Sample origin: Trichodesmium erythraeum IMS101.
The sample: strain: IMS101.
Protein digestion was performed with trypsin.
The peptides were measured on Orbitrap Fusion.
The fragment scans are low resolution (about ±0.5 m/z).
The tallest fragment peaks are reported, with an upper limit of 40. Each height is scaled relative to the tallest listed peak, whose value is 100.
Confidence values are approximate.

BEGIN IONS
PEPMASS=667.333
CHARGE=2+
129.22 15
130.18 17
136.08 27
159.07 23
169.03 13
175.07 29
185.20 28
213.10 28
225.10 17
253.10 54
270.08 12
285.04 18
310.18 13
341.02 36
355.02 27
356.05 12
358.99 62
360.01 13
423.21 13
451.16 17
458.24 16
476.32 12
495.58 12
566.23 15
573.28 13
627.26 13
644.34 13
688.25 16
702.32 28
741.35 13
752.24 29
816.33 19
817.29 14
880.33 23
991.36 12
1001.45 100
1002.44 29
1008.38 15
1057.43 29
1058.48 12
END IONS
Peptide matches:
1) VLLQQWDM[+15.9949]ER 0.99
Modified residues: oxidation on M8 | Molecular formula: C58H92N16O18S | Monoisotopic mass: 1332.6496 Da | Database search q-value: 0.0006 | Observed mass: 1332.651 Da | Stretches of unproven order: V1-L2, M8-E9
Annotated peaks:
159.07  immonium W
175.07  y1
185.20  a2
213.10  b2
451.16  y3
566.23  y4
752.24  y5
880.33  y6
991.36  y7-NH3
1008.38  y7